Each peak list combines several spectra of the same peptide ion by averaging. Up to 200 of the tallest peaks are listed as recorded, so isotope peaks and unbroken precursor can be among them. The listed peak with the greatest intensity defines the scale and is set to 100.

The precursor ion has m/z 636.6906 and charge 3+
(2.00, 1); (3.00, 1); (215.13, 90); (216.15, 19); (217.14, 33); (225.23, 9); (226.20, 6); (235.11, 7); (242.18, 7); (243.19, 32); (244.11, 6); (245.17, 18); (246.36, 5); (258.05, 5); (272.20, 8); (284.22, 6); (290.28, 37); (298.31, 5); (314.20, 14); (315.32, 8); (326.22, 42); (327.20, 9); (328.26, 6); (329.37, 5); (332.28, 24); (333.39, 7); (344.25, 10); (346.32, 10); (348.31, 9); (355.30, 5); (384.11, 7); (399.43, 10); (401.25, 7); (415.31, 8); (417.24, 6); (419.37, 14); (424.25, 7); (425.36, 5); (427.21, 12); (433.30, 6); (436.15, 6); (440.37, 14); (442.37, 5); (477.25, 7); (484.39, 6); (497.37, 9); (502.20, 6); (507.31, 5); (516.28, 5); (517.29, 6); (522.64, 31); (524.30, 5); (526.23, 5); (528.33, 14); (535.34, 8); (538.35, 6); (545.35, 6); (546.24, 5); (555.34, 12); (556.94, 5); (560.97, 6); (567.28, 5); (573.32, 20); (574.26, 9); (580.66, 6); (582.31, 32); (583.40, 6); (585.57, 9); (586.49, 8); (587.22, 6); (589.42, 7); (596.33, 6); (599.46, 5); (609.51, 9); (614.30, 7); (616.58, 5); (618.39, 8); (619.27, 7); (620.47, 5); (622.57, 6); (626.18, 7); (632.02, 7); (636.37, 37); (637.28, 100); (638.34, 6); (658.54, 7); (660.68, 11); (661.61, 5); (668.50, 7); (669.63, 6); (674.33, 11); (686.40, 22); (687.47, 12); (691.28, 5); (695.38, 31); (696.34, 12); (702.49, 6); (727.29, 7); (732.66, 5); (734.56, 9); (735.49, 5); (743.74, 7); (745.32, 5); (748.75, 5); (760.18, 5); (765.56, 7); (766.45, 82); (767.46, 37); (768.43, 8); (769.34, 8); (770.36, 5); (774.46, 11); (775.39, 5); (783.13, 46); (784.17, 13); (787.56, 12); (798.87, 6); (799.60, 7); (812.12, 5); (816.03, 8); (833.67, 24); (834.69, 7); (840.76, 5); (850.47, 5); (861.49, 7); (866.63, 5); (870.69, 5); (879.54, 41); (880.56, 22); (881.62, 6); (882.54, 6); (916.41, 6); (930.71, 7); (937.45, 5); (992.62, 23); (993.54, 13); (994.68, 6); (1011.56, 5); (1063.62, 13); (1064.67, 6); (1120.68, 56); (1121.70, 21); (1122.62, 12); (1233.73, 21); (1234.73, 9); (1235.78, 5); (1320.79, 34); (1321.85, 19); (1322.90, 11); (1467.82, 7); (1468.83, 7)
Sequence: EITPFSLGALIAL[Label:13C(6)]YEHK (99%)
PTMs: a heavy SILAC label on L13
Matched intensity: 43%
Cleavages seen: 12 of 16
Protein match: Glucose-6-phosphate isomerase (pgi, P0A6T1)
Location: 476-492
Species: Escherichia coli
Residues the ladder does not order: E1-I2, L13-E15, H16-K17
Annotated peaks: 215.13 a2 | 766.45 y6 | 1120.68 y10 | 783.13 y14 2+ | 326.22 b3-H2O | 879.54 y7 | 767.46 y6 isotope | 1320.79 y12 | 243.19 b2 | 695.38 y5 | 522.64 y14 3+ | 833.67 y15 2+ | 992.62 y8 | 880.56 y7 isotope | 1121.70 y10 isotope | 1233.73 y11 | 1321.85 y12 isotope | 440.37 y7 2+ | 1063.62 y9 | 993.54 y8 isotope | 696.34 y5 isotope | 344.25 b3 | 734.56 y13 2+ | 225.23 b2-H2O | 1234.73 y11 isotope | 348.31 y5 2+ | 861.49 y7-H2O | 1467.82 y13 | 1468.83 y13 isotope | 560.97 y10 2+ | 284.22 y2 | 1064.67 y9 isotope | 916.41 b9 | 1011.56 b10-H2O

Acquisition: The material is from Escherichia coli. Fragmentation was carried out by HCD. Fragment masses are of low resolution, good to about 0.5 m/z.